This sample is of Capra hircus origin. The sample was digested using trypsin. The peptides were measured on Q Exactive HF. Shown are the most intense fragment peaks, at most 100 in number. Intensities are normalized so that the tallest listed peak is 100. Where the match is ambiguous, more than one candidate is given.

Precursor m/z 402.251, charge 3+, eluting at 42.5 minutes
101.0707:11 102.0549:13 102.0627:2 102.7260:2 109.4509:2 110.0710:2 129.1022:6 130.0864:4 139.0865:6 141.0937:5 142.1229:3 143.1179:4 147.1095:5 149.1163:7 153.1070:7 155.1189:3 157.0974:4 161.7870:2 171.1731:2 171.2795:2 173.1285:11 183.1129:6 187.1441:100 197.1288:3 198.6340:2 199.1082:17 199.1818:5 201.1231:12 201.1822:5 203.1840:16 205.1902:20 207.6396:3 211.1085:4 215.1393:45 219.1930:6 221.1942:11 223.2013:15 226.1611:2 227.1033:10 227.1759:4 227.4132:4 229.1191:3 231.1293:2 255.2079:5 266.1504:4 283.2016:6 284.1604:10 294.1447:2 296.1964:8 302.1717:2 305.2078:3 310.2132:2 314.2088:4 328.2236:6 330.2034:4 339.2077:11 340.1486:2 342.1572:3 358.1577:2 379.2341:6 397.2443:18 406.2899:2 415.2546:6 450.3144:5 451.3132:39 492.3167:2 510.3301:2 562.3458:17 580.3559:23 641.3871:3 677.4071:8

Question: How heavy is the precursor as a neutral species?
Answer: 1203.731 Da, where the mass equals 3 times (m/z − 1.00728).

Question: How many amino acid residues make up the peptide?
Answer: Its length is 8 residues.

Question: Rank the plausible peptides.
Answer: TLLSLPEK[iTRAQ8plex]
Estimated confidence: firm, 99%

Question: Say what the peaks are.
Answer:
- a2+, 187.1441
- b2+, 215.1393
- y1+, 451.3132
- y2+, 580.3559
- b4-H2O+, 397.2443
- y2-H2O+, 562.3458
- imm E, 102.0549
- internal-LS, 201.1231
- y3++, 339.2077
- internal-LS-CO, 173.1285
- y3+, 677.4071
- b3+, 328.2236
- internal-LS-H2O, 183.1129
- b4+, 415.2546
- y3-H2O++, 330.2034
- internal-LL, 227.1759
- intact tag, 305.2078
- b2-H2O+, 197.1288
- b3-H2O+, 310.2132
- y1++, 226.1611
- b5-H2O+, 510.3301

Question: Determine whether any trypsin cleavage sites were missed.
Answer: There are none.

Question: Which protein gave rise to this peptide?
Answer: DBC1/CARP1 catalytically inactive NUDIX hydrolase domain-containing protein (A0A8C2XW05), residues 593 to 600; it is shared, with other genes numbering 2.

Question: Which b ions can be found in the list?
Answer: b2, b3 and b4.

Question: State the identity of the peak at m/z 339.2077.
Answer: m/z 339.2077, ion y3++, the last 3 residues (PEK), charge 2+.